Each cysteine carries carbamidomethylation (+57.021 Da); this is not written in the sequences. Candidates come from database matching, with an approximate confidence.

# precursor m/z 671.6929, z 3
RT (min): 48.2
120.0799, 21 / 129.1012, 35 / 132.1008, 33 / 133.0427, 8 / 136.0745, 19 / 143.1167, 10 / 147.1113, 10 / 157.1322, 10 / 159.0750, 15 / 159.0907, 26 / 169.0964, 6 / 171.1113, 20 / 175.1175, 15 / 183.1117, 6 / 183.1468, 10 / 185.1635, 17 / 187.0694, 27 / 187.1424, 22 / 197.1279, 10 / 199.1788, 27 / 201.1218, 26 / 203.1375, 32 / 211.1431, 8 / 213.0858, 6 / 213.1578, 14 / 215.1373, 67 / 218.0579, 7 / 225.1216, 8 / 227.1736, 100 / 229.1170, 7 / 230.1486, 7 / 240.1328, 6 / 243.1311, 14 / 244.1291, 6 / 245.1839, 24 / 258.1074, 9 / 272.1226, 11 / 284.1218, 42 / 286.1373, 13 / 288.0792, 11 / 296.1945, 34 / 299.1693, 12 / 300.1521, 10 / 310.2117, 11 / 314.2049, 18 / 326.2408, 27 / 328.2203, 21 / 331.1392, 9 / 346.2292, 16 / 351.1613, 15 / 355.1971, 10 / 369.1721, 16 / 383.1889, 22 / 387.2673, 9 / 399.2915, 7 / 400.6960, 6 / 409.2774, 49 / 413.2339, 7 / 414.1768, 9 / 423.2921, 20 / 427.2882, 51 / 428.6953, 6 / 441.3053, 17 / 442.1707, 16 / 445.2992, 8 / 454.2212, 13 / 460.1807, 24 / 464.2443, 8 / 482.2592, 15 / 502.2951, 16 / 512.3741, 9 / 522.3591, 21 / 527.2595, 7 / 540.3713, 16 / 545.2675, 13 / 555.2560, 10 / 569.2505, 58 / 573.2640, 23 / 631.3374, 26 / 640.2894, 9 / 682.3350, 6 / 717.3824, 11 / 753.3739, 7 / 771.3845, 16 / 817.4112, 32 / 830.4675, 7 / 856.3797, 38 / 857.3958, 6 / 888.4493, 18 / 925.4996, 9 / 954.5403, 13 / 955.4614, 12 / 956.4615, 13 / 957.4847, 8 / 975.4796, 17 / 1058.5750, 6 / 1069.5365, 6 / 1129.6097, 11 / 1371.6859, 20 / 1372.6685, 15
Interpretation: LGLETKPADLSAWEDIVR
Reliability: 90%
Modified residues: none; Monoisotopic mass: 2012.0579 Da; Precursor mass error: -0.5 ppm; Share of listed intensity explained: 13%; Cleavages seen: 11 of 17; Observed mass: 2012.057 Da
Interpreted peaks: y1 175.1175, y3 387.2673, y4 502.2951, y5 631.3374, y6 817.4112, y7 888.4493, y8 975.4796, y12 1371.6859, b2 171.1113, b4 413.2339, b9 925.4996, y6-NH3 2+ 400.6960, a2 143.1167, immonium W 159.0907

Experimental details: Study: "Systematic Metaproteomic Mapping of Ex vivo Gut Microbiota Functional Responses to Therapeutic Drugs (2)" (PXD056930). Experimental condition: organism: human gut metagenome; material: feces (ex vivo cultured gut microbiota). Protein cleavage by trypsin. Tandem mass spectra were obtained on Orbitrap Exploris 480 by means of HCD fragmentation.